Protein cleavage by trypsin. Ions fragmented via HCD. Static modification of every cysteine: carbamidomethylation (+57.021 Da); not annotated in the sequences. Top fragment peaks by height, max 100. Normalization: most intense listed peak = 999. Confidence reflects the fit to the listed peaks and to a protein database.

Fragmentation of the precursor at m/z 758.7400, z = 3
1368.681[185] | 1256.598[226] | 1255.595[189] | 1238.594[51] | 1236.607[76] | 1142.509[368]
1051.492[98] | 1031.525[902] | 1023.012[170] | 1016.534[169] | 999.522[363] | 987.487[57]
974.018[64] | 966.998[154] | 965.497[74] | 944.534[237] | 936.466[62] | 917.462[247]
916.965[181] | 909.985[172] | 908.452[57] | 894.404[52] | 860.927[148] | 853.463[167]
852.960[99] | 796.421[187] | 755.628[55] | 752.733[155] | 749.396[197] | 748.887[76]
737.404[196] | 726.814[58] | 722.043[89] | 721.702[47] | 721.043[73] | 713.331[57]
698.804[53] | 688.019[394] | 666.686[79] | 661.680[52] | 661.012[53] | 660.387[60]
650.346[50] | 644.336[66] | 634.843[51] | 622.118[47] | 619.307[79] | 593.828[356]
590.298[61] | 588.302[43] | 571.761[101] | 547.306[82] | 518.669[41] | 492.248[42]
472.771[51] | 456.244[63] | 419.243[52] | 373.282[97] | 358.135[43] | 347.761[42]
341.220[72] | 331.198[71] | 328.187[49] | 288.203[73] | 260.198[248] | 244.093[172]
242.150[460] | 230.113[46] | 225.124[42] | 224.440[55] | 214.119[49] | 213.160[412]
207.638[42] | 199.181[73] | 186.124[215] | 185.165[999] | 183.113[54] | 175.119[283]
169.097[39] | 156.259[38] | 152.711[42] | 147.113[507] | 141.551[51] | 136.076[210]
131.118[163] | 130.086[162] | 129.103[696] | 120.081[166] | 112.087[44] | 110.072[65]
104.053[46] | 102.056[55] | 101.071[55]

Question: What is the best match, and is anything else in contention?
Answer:
  LVDQNLNKIGKDEM(+15.99)LQMIR: 99%

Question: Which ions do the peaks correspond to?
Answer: 101.071 (immonium Q) | 102.056 (immonium E) | 104.053 (immonium M) | 112.087 (immonium R-17) | 175.119 (y1) | 185.165 (a2) | 213.160 (b2) | 288.203 (y2) | 328.187 (b3) | 358.135 (internal DQN) | 419.243 (y3) | 456.244 (b4) | 547.306 (y4) | 590.298 (y9^2+) | 660.387 (y5) | 688.019 (y17^3+) | 721.043 (y18^3+) | 737.404 (precursor-64^3+) | 752.733 (precursor-18^3+) | 796.421 (y13^2+) | 852.960 (y14^2+) | 853.463 (y14^2+ iso1) | 909.985 (y15^2+) | 936.466 (y7) | 965.497 (y16-17^2+) | 974.018 (y16^2+) | 987.487 (y8-64) | 999.522 (y17-64^2+) | 1023.012 (y17-17^2+) | 1031.525 (y17^2+) | 1051.492 (y8) | 1236.607 (y10)